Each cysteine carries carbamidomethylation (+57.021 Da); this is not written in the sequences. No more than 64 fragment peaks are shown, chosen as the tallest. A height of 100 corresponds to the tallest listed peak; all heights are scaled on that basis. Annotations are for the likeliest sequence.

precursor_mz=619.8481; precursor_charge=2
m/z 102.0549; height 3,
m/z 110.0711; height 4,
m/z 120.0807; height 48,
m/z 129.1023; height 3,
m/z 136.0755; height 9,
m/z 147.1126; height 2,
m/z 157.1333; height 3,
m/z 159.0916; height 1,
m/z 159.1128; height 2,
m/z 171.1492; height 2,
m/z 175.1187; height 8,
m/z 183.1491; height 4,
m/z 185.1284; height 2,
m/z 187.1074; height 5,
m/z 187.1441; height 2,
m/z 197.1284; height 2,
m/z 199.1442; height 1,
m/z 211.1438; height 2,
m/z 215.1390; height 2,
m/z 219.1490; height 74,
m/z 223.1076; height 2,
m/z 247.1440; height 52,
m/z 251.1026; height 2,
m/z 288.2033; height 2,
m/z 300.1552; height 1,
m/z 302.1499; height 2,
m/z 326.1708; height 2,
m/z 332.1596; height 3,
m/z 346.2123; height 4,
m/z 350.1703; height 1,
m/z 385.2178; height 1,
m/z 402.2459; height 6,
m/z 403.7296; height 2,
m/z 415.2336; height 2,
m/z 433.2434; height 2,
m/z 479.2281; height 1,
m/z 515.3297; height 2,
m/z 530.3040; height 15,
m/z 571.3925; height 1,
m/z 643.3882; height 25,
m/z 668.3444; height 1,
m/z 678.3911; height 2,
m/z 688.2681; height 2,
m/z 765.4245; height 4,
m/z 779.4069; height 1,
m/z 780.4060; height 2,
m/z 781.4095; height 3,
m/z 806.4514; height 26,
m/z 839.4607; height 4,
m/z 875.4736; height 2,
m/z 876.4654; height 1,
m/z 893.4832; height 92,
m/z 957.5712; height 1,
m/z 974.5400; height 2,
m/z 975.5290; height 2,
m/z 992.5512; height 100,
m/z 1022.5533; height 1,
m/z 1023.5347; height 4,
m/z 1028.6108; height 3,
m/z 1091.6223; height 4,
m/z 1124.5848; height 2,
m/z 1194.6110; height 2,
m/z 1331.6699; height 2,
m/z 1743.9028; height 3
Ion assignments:
y8 992.5512
y7 893.4832
a2 219.1490
b2 247.1440
imm. F 120.0807
y6 806.4514
y5 643.3882
y4 530.3040
imm. Y 136.0755
y1 175.1187
y3 402.2459
VS internal 187.1074
y9 1091.6223
b3 346.2123
VSY-H2O internal 332.1596
y8-NH3 975.5290
VS-CO internal 159.1128
y2 288.2033
y7-H2O 875.4736
VV-CO internal 171.1492
SY-CO internal 223.1076
y6++ 403.7296
y8-H2O 974.5400
b4-H2O 415.2336
b4 433.2434
SY internal 251.1026
VV internal 199.1442
y3-NH3 385.2178
VSY internal 350.1703
Possible peptides:
  FVVSYLQNLR | 99%
PTMs: none; Theoretical neutral mass: 1237.6819 Da; Error: -0.2 ppm; Share of listed intensity explained: 86%; Protein match: FKBP12-interacting protein of 37 kDa (LOC107829957, A0A1S4DHS7); Order not shown by the fragments: none

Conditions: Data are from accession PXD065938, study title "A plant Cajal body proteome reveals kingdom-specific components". Source species: Nicotiana benthamiana. Conditions of this sample: material: leaf nuclear fractions and isolated Cajal bodies; extract: fluorescence-activated sorted nuclei and particles, crosslink reversed; method: label-free, Orbitrap Exploris 480, top20 HCD; pooled peak list. Peptides were generated by digestion with trypsin. Peaks come from MaxQuant's processed lists, in which most multiply charged fragments are given as 1+.